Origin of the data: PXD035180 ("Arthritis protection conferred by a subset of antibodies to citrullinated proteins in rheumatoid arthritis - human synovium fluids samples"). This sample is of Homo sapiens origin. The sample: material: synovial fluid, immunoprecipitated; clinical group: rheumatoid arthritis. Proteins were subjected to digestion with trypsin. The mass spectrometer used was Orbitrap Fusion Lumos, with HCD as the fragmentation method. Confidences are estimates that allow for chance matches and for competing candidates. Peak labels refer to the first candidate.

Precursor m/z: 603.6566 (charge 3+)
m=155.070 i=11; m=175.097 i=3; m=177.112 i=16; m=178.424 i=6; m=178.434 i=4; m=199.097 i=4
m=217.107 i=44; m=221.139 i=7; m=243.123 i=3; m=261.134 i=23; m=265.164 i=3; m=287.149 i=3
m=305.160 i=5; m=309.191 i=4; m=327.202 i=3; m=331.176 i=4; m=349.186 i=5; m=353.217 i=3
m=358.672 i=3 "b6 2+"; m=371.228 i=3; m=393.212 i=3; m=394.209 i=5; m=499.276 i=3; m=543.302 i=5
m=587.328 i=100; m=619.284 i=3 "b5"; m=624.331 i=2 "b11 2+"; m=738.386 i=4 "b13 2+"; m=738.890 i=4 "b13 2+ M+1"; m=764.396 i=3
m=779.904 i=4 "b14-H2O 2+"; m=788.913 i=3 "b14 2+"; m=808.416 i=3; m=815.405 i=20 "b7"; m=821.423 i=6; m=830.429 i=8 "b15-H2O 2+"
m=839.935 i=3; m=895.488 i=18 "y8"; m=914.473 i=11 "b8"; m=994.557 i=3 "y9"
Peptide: DSPRYPVVPVHLDTTI
P(correct): 90%
Lower-ranked matches: none found
Mods: none; Mass error: +0.6 ppm; Bond coverage: 7 of 15; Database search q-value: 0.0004; Measured neutral mass: 1807.948 Da; Stretches of unproven order: D1-Y5, P9-H11, L12-D13, T15-I16